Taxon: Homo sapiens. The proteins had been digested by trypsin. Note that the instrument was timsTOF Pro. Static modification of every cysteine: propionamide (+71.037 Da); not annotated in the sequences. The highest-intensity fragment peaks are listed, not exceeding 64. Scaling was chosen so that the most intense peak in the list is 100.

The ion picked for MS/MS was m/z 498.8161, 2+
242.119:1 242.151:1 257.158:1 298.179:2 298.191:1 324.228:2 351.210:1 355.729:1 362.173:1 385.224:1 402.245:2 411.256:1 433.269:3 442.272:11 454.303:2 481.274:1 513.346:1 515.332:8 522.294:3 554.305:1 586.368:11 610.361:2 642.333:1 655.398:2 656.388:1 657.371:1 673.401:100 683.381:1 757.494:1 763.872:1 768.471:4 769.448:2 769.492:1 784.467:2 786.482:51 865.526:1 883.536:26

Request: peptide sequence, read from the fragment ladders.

Charge 2+ and m/z 498.8161 put the neutral mass of the precursor at 995.618 Da.

The y series goes from the C-terminus, and its starting value is water plus a proton (19.018):
y? 402.245: +383.227 = residues left unassigned
y? 515.332: +113.087 = L/I
y? 586.368: +71.036 = A
y? 673.401: +87.033 = S
y? 786.482: +113.081 = L/I
y? 883.536: +97.054 = P
Mass difference, last y ion to MH+: 113.09 = L/I

b ladder from the N-terminus, baseline proton = 1.007:
b? 324.228: +323.221 = residues left unassigned
b? 411.256: +87.028 = S

What the steps support is LPLSAL[383.227 Da]; they leave the rest open. Any L could be I.

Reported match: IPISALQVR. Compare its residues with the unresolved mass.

Gap 383.227 -> QVR (383.228)
Calculated mass 995.613 Da; observed 995.618 Da.

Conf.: 99%
Annotated peaks: 402.245 -> y3 | 515.332 -> y4 | 586.368 -> y5 | 673.401 -> y6 | 786.482 -> y7 | 883.536 -> y8 | 442.272 -> y8 2+ | 324.228 -> b3 | 411.256 -> b4 | 257.158 -> y2-NH3 | 385.224 -> y3-NH3 | 768.471 -> y7-H2O | 865.526 -> y8-H2O | 433.269 -> y8-H2O 2+ | 242.151 -> int LQ | 298.179 -> int PIS